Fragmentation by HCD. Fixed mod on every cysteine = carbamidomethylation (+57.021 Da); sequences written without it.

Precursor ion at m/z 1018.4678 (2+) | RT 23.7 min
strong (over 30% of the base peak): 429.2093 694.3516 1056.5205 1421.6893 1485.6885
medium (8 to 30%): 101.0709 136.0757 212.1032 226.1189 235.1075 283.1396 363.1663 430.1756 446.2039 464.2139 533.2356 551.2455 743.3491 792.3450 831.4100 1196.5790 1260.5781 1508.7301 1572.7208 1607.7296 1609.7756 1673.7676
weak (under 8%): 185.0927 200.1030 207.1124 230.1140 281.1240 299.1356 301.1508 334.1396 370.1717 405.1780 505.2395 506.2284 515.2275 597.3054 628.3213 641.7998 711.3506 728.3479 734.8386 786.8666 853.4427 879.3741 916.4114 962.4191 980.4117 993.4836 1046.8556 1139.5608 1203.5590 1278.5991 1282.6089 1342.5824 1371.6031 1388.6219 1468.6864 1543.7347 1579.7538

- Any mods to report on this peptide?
  Yes. Reportable: oxidation on M9.

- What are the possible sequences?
  - YAQTSPQGM[+15.9949]PQHPPAPQGQ: confident

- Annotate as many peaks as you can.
  429.21 [y4], 694.35 [y7], 831.41 [y8], 1056.52 [y10], 1203.56 [y11], 1260.58 [y12], 1485.69 [y14], 743.35 [y14(2+)], 1572.72 [y15], 786.87 [y15(2+)], 1673.77 [y16], 235.11 [b2], 363.17 [b3], 464.21 [b4], 551.25 [b5], 980.41 [b9], 1342.58 [b12], 1607.73 [b15], 1139.56 [y11-CH4SO], 1196.58 [y12-CH4SO], 1371.60 [y13-NH3], 1421.69 [y14-CH4SO], 711.35 [y14-CH4SO(2+)], 734.84 [y14-NH3(2+)], 1508.73 [y15-CH4SO], 1609.78 [y16-CH4SO], 446.20 [b4-H2O], 533.24 [b5-H2O], 916.41 [b9-CH4SO], 1543.73 [b15-CH4SO], 207.11 [a2], 185.09 [SP internal], 200.10 [AQ internal], 212.10 [QT-H2O internal], 226.12 [PQ internal], 230.11 [QT internal], 283.14 [PQG internal], 301.15 [AQT internal], 370.17 [SPQG internal], 430.18 [PQGM[+15.9949] internal], 628.32 [PQHPPA internal], 101.07 [Imm-Q], 136.08 [Imm-Y]